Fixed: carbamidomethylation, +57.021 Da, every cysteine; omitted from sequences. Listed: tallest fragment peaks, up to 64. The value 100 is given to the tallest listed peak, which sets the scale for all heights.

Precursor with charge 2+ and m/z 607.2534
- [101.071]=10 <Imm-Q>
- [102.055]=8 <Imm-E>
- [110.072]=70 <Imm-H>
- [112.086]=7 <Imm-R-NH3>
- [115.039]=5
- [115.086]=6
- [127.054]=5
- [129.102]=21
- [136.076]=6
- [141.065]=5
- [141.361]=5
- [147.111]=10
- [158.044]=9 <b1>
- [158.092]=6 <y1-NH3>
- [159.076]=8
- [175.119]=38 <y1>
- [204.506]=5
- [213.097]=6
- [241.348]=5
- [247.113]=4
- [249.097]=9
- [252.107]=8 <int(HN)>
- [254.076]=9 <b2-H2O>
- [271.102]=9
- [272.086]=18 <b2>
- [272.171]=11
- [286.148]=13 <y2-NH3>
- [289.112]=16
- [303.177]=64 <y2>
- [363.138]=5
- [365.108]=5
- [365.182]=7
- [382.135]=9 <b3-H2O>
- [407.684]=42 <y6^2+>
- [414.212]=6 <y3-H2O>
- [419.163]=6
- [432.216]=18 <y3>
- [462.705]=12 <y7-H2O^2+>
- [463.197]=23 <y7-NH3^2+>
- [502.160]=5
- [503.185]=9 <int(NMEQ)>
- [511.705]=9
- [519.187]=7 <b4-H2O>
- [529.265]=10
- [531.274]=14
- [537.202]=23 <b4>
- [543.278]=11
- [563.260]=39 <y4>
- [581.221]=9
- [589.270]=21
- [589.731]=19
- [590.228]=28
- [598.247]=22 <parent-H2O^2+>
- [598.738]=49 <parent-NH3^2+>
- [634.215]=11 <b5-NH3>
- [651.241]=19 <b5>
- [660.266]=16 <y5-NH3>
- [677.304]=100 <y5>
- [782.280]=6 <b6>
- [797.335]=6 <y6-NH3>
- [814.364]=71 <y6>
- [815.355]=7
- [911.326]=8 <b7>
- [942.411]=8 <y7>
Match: [Formyl]-ENQHNMEQR
Confidence: 90%
Close rivals: none found
Modifications: formylation on the N-terminus
Formula: C46H72N18O19S
Precursor mass error: -1.6 ppm
Matched intensity: 72%
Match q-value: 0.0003
From protein: Caveolae-associated protein 2 (Cavin2, Q63918)
Residues: 74-82
Order not shown by the fragments: none

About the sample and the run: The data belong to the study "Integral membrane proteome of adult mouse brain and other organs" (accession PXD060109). Species: Mus musculus. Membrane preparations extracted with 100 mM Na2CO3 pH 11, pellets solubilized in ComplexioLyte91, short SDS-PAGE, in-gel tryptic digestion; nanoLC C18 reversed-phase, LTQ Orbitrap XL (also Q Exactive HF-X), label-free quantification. Proteins were proteolysed with trypsin.